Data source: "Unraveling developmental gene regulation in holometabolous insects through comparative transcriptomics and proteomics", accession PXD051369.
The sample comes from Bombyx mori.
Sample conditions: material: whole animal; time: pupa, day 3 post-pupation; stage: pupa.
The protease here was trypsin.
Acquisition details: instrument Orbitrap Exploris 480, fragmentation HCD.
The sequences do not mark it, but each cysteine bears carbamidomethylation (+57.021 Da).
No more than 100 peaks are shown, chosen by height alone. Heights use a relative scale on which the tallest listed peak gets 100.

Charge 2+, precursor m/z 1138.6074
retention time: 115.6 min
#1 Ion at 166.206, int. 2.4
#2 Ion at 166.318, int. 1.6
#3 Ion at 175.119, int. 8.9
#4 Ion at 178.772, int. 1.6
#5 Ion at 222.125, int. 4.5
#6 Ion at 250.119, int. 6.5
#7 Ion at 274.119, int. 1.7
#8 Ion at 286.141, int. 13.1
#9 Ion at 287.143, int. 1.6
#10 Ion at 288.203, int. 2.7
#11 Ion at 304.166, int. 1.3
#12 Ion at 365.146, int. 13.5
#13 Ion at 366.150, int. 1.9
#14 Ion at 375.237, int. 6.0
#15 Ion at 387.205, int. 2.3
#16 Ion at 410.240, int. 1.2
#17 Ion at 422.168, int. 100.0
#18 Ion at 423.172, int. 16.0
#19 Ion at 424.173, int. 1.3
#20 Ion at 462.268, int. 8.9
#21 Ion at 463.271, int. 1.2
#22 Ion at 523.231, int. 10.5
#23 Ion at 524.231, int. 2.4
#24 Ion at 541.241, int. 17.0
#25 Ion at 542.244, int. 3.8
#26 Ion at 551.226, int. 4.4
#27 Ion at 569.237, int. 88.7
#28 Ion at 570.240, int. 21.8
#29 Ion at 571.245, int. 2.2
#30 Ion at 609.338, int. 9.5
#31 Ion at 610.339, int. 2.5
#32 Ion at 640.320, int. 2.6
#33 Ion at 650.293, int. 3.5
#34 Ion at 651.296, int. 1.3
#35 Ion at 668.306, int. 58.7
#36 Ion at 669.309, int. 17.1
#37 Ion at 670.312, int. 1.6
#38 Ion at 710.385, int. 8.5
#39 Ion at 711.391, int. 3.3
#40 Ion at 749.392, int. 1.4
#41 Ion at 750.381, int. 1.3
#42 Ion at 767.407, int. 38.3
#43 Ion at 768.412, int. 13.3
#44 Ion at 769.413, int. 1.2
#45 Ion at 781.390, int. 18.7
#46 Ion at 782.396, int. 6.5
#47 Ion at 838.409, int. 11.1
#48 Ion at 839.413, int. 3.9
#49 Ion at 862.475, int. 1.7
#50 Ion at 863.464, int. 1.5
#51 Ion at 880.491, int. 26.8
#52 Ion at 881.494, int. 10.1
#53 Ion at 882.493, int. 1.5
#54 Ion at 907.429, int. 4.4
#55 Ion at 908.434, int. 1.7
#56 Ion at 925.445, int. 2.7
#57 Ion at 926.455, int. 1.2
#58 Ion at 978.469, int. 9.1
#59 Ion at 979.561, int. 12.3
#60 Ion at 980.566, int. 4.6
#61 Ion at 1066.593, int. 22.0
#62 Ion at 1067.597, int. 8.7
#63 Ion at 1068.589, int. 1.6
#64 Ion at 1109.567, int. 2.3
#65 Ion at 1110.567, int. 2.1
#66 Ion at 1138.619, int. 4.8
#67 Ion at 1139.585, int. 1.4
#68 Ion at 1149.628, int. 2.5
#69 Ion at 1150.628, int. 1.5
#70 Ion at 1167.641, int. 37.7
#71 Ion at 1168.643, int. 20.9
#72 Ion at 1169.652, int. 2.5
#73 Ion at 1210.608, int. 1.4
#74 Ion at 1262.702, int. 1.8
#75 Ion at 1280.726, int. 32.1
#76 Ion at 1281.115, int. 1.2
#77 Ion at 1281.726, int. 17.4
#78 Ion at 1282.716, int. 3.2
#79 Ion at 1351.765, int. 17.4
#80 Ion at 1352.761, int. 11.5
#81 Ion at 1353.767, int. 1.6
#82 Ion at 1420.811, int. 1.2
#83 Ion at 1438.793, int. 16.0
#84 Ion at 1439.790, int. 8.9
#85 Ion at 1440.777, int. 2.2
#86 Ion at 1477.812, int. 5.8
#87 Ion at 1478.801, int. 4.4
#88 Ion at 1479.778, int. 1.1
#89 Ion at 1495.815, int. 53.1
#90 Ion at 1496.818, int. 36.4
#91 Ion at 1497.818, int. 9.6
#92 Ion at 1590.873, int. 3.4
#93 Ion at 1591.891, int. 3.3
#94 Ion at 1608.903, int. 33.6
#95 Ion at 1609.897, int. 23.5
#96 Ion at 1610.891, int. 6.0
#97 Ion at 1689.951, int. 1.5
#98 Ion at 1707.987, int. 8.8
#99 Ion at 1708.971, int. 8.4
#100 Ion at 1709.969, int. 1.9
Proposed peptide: GGIDGFVLGSAITSVLGTFSSLR with a sodium ion in place of a proton (+21.982 Da); the site is not settled
Probability correct: 90%
Precursor neutral mass: 2275.200 Da
Interpreted peaks:
| m/z | ion |
|---|---|
| 175.12 | y1 |
| 288.20 | y2 |
| 304.17 | GFV internal |
| 365.15 | b4 |
| 366.15 | b4 isotope |
| 375.24 | y3 |
| 422.17 | b5 |
| 423.17 | b5 isotope |
| 424.17 | b5 2nd isotope |
| 462.27 | y4 |
| 463.27 | y4 isotope |
| 541.24 | a6 |
| 542.24 | a6 isotope |
| 551.23 | b6-18 |
| 569.24 | b6 |
| 570.24 | b6 isotope |
| 571.25 | b6 2nd isotope |
| 609.34 | y5 |
| 610.34 | y5 isotope |
| 650.29 | b7-18 |
| 651.30 | b7-18 isotope |
| 668.31 | b7 |
| 669.31 | b7 isotope |
| 670.31 | b7 2nd isotope |
| 710.39 | y6 |
| 711.39 | y6 isotope |
| 749.39 | y7-18 |
| 750.38 | y7-17 |
| 767.41 | y7 |
| 768.41 | y7 isotope |
| 769.41 | y7 2nd isotope |
| 781.39 | b8 |
| 782.40 | b8 isotope |
| 838.41 | b9 |
| 839.41 | b9 isotope |
| 862.48 | y8-18 |
| 863.46 | y8-17 |
| 880.49 | y8 |
| 881.49 | y8 isotope |
| 882.49 | y8 2nd isotope |
| 907.43 | b10-18 |
| 908.43 | b10-18 isotope |
| 925.45 | b10 |
| 926.46 | b10 isotope |
| 978.47 | b11-18 |
| 979.56 | y9 |
| 980.57 | y9 isotope |
| 1066.59 | y10 |
| 1067.60 | y10 isotope |
| 1109.57 | b12 |
| 1110.57 | b12 isotope |
| 1149.63 | y11-18 |
| 1150.63 | y11-18 isotope |
| 1167.64 | y11 |
| 1168.64 | y11 isotope |
| 1169.65 | y11 2nd isotope |
| 1210.61 | b13 |
| 1280.73 | y12 |
| 1281.73 | y12 isotope |
| 1351.77 | y13 |
| 1352.76 | y13 isotope |
| 1353.77 | y13 2nd isotope |
| 1438.79 | y14 |
| 1439.79 | y14 isotope |
| 1477.81 | y15-18 |
| 1495.82 | y15 |
| 1496.82 | y15 isotope |
| 1497.82 | y15 2nd isotope |
| 1608.90 | y16 |
| 1609.90 | y16 isotope |
| 1610.89 | y16 2nd isotope |
| 1689.95 | y17-18 |